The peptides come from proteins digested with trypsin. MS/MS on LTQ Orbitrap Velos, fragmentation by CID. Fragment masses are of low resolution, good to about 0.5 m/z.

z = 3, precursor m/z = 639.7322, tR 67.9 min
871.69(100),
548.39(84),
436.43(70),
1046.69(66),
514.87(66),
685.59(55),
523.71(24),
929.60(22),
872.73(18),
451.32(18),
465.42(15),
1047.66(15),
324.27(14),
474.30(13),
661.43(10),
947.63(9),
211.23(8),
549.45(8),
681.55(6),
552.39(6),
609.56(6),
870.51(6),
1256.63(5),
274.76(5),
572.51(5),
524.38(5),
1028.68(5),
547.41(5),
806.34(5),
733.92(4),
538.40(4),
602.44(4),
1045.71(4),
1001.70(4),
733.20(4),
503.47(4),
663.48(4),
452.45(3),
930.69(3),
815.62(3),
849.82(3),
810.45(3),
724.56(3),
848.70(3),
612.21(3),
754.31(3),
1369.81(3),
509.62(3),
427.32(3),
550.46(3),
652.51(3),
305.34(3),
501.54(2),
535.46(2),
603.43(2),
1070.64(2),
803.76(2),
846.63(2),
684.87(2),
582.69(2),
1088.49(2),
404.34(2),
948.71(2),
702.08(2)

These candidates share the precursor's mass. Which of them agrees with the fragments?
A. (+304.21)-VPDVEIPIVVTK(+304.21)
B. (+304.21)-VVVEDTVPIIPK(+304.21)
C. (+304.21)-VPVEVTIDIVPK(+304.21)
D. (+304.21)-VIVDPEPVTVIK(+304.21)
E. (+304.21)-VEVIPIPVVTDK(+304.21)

(+304.21)-VVVEDTVPIIPK(+304.21), choice B.

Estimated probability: 0.99
Peak annotations:
- 274.76: y2++
- 404.34: b1
- 436.43: y5++
- 451.32: y1
- 452.45: y1 isotope
- 465.42: b6-H2O++
- 474.30: b6++
- 503.47: b2
- 514.87: b7-H2O++
- 523.71: b7++
- 548.39: y2
- 549.45: y2 isotope
- 572.51: b8++
- 602.44: b3
- 661.43: y3
- 685.59: b10++
- 733.92: b11++
- 846.63: b5
- 871.69: y5
- 872.73: y5 isotope
- 929.60: b6-H2O
- 930.69: b6-H2O isotope
- 947.63: b6
- 948.71: b6 isotope
- 1028.68: b7-H2O
- 1046.69: b7
- 1047.66: b7 isotope
- 1256.63: b9
- 1369.81: b10